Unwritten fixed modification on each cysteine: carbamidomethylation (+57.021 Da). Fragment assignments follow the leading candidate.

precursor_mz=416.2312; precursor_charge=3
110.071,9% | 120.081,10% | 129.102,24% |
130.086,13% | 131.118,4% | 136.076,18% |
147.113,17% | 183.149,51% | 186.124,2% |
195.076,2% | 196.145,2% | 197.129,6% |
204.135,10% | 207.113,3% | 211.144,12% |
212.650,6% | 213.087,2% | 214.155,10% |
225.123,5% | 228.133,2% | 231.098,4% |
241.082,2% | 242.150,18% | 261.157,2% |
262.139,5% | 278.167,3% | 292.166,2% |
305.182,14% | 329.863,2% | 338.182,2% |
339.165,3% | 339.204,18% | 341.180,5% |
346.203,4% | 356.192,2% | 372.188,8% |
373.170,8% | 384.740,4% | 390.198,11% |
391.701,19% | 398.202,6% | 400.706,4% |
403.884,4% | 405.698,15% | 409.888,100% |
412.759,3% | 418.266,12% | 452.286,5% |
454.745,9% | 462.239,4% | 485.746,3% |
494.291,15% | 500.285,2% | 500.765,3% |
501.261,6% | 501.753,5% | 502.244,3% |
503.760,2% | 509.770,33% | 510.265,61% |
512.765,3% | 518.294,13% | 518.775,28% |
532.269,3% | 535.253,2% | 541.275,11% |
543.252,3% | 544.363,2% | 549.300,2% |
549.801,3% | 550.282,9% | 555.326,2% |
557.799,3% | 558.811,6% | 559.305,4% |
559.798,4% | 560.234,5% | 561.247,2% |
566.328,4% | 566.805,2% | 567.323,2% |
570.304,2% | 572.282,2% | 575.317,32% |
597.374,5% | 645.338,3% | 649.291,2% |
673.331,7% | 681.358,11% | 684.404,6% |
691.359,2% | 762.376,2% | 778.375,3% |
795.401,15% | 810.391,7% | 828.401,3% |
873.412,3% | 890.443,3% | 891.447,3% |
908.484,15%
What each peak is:
mz,ion
147.113,y1
262.139,y2
390.198,y3
518.294,y4
681.358,y5
341.180,y5++
795.401,y6
398.202,y6++
908.484,y7
454.745,y7++
518.775,y8++
575.317,y9++
211.144,b2
339.204,b3
452.286,b4
566.328,b5
129.102,y1-H2O
130.086,y1-NH3
372.188,y3-H2O
373.170,y3-NH3
500.285,y4-H2O
778.375,y6-NH3
509.770,y8-H2O++
510.265,y8-NH3++
566.805,y9-NH3++
549.300,b5-NH3
183.149,a2
214.155,internal IQ-CO
228.133,internal IN
242.150,internal IQ
292.166,internal YK
356.192,internal QIN
535.253,internal YKQD
136.076,immonium Y
Putative peptide: PIQINYKQDK
Match probability: 99%
PTMs: none
Chemical formula: C56H91N15O17
Mass error: +0.0 ppm
Neutral mass: 1245.672 Da
Order not shown by the fragments: none
Likely also present: EEYRIHITGK, 3+, precursor 415.89. Ions: y2 204.135, y3 305.182, y4 418.266, y5 555.326, b6 828.401

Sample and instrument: Fragmentation type: HCD. The peptides are synthetic standards.